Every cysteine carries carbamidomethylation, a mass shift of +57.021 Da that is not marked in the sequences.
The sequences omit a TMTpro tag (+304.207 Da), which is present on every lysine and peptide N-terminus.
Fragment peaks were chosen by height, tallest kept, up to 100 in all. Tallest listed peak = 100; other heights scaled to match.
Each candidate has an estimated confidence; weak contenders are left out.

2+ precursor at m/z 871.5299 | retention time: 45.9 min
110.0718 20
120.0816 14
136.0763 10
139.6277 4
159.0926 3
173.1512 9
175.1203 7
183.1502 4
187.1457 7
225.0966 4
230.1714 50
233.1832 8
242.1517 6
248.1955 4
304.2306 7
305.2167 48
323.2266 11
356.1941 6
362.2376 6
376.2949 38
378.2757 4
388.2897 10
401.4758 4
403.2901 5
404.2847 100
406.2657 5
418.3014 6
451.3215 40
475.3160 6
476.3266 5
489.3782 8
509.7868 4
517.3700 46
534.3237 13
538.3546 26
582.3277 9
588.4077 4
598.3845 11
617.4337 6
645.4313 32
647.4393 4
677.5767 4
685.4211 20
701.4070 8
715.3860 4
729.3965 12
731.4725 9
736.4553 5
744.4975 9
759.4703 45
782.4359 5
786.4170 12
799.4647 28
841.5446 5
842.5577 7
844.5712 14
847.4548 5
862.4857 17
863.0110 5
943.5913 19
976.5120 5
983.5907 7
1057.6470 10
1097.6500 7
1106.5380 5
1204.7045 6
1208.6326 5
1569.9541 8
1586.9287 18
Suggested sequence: VIQNLANFSK, 0.99
Explained intensity: 57%; Order not fixed by the main ion series: L5-A6
Peak assignments: 120.0816 -> F immonium | 242.1517 -> internal-IQ | 305.2167 -> cleaved tag | 356.1941 -> internal-IQN | 376.2949 -> a1 | 404.2847 -> b1 | 451.3215 -> y1 | 489.3782 -> a2 | 517.3700 -> b2 | 538.3546 -> y2 | 617.4337 -> a3 | 645.4313 -> b3 | 685.4211 -> y3 | 731.4725 -> a4 | 759.4703 -> b4 | 782.4359 -> y4-17 | 799.4647 -> y4 | 863.0110 -> parent-17^2 | 943.5913 -> b6 | 983.5907 -> y6 | 1057.6470 -> b7 | 1204.7045 -> b8

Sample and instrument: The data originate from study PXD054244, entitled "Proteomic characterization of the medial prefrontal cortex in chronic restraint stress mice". The analysed material came from Mus musculus. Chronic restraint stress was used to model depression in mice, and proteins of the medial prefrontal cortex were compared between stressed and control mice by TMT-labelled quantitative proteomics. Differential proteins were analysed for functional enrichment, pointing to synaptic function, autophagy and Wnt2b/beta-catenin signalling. Digestion protease: trypsin. Which instrument? Orbitrap Fusion Lumos.